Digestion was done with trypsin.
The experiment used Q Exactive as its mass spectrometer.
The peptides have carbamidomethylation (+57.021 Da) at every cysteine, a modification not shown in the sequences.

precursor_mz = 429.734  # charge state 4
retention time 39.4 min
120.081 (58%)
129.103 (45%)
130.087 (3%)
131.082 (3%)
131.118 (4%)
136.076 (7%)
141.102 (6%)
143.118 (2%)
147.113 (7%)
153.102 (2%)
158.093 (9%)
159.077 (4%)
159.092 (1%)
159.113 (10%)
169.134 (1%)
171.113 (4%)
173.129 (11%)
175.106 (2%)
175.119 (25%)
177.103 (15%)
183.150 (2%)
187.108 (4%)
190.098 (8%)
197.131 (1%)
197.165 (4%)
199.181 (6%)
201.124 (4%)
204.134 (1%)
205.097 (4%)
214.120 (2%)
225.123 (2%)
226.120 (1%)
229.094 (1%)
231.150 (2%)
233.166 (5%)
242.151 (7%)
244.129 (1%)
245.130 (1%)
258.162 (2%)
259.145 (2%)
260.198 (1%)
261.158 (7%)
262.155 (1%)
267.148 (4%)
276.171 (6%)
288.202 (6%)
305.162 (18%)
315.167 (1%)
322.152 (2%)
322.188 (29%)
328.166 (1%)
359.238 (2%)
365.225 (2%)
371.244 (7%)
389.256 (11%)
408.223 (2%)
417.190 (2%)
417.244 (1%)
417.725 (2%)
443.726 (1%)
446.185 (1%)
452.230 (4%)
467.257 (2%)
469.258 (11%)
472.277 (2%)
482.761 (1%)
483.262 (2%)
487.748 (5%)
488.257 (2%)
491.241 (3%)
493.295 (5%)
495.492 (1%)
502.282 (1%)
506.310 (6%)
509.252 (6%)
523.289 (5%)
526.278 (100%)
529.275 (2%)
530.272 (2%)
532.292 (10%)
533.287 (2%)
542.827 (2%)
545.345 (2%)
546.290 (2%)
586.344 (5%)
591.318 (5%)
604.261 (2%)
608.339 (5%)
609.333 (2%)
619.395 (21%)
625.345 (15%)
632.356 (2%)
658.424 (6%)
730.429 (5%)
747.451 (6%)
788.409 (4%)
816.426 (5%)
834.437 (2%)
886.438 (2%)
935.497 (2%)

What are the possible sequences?
KFISDKDASVVGFFR
ID confidence: very high

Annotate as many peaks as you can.
y1 +R = 175.119 | y2 +F = 322.188 | y3 +F = 469.258 | y4 +G = 526.278 | y5 +V = 625.345 | b2 +KF = 276.171 | b3 +I = 389.256 | b5 +SD = 591.318 | b7 +KD = 834.437 | b7++ = 417.725 | b10++ +ASV = 546.290 | y1-NH3 = 158.093 | y2-NH3 = 305.162 | y3-NH3 = 452.230 | y4-NH3 = 509.252 | b2-H2O = 258.162 | b2-NH3 = 259.145 | b3-H2O = 371.244 | b7-H2O = 816.426 | b9-H2O++ = 487.748 | int. AS-CO = 131.082 | int. AS = 159.077 | int. SV-CO = 159.113 | int. IS-CO = 173.129 | int. GF-CO = 177.103 | int. SV = 187.108 | int. IS = 201.124 | int. GF = 205.097 | int. FI-CO = 233.166 | int. DK = 244.129 | int. FI = 261.158 | int. KDA = 315.167 | F immonium = 120.081

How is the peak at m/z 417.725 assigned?
m/z 417.725 represents b7++, namely the first 7 residues (KFISDKD), charge 2+.

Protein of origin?
Protein disulfide-isomerase A3 (Pdia3, P27773), residues 147 to 161.

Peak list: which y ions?
y1, y2, y3, y4 and y5.